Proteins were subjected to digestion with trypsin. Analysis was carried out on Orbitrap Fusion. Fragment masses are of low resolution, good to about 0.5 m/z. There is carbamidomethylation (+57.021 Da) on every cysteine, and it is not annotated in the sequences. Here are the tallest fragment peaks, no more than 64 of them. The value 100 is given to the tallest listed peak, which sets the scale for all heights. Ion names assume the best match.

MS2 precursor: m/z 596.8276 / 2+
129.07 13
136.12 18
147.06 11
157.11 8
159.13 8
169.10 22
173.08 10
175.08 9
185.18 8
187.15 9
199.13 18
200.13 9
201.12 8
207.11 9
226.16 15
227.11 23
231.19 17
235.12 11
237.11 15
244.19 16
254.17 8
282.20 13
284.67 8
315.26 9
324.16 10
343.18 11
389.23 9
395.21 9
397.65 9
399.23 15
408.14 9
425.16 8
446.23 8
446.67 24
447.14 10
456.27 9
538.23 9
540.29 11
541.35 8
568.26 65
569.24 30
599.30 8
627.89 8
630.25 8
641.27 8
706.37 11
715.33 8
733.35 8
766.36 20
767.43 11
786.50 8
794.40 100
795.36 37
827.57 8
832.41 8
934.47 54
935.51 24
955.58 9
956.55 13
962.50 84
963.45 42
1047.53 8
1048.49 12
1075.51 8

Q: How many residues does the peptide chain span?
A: Length: 10 residues.

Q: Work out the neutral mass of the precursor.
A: The m/z less the proton mass (1.00728), all multiplied by 2, is 1191.641 Da.

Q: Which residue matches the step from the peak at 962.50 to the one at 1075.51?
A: Taking the difference yields 113.01, in agreement with leucine or isoleucine (L/I), residue mass 113.08.

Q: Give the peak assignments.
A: {"b6": 794.40, "b8": 962.50, "b4": 568.26, "a8": 934.47, "b8 M+1": 963.45, "b6 M+1": 795.36, "b4 M+1": 569.24, "a6": 766.36, "y2": 231.19, "y4": 399.23, "a1": 129.07, "b2": 343.18, "a4": 540.29, "a2": 315.26, "b9": 1075.51, "W immonium": 159.13, "a9": 1047.53, "b7 2+": 446.23, "y8-H2O": 832.41}

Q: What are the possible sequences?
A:
1) RWPQPEPAIV, high, 99%

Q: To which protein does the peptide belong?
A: 3-deoxy-D-arabinoheptulosonate-7-phosphate synthase (Tery_0171, Q11A11), residues 344 to 353.

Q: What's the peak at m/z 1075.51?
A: The peak at m/z 1075.51 is assigned to b9, which represents the first 9 residues (RWPQPEPAI), charge 1+.